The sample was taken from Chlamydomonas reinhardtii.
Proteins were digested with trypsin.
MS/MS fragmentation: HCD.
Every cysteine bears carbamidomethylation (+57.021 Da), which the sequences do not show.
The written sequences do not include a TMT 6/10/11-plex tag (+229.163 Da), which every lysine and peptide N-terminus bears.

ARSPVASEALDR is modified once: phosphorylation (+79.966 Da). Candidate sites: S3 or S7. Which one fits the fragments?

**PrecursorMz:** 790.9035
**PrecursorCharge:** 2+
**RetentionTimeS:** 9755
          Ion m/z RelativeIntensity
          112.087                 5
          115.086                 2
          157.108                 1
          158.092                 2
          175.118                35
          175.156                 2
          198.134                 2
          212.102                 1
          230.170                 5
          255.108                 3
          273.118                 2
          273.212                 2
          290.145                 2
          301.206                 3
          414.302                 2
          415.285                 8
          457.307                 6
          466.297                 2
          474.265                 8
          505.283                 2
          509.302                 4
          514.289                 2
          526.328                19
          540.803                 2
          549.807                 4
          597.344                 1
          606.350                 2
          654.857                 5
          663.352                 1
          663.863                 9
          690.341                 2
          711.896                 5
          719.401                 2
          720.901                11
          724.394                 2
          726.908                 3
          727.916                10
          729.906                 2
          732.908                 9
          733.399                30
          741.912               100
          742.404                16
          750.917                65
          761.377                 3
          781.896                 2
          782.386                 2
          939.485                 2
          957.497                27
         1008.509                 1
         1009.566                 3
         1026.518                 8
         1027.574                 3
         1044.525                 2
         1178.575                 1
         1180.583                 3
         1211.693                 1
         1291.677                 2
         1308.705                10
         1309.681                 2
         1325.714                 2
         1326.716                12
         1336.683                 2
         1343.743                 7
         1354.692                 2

A fit to y6 at 690.341, y7 at 761.377 and y9 at 957.497 is obtained with S3 and not with S7. Site assignment: S3 (ARS[Phospho]PVASEALDR).

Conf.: 99%
Interpreted peaks:
ion	m/z
y1	175.118
y2	290.145
y4	474.265
y6	690.341
y7	761.377
y9	957.497
b1	301.206
b2	457.307
b9	1178.575
y1-H2O	157.108
y1-NH3	158.092
y2-NH3	273.118
y9-H2O	939.485
y10-H3PO4	1026.518
b3-H3PO4	526.328
b8-H3PO4	1009.566
b8-H3PO4++	505.283
b9-H3PO4++	540.803
b10-H3PO4++	597.344
b11-H3PO4	1308.705
b11-H3PO4++	654.857
a1	273.212
precursor-H3PO4++	741.912
precursor-H2O++	781.896
precursor-NH3++	782.386
imm(R-NH3)	112.087
intact tag	230.170